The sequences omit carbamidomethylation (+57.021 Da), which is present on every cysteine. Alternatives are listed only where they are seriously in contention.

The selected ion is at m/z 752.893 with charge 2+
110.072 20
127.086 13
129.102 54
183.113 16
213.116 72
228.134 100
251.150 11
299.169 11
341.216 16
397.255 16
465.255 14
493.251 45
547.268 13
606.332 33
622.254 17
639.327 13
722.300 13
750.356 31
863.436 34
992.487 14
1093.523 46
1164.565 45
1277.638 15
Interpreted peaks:
m/z 129.102: y1-H2O
m/z 228.134: b3
m/z 341.216: b4
m/z 547.268: y9^2
m/z 622.254: y5
m/z 639.327: y11^2
m/z 750.356: y6
m/z 863.436: y7
m/z 992.487: y8
m/z 1093.523: y9
m/z 1164.565: y10
m/z 1277.638: y11
Assignment: GAVLATELKNNSCK
Confidence in the match: confident
Mods: only the fixed ones
Formula: C62H109N19O22S
Share of listed intensity explained: 60%
Bonds covered: 7 of 13
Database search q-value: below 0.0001
Source protein: Eukaryotic translation initiation factor 3 subunit D (DPMN_041389, A0A9D4CZB3)

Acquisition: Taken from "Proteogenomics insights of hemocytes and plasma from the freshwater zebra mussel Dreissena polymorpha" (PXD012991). Sample organism: Dreissena polymorpha. The peptides result from digestion with trypsin. Mass spectrometer used: Q Exactive.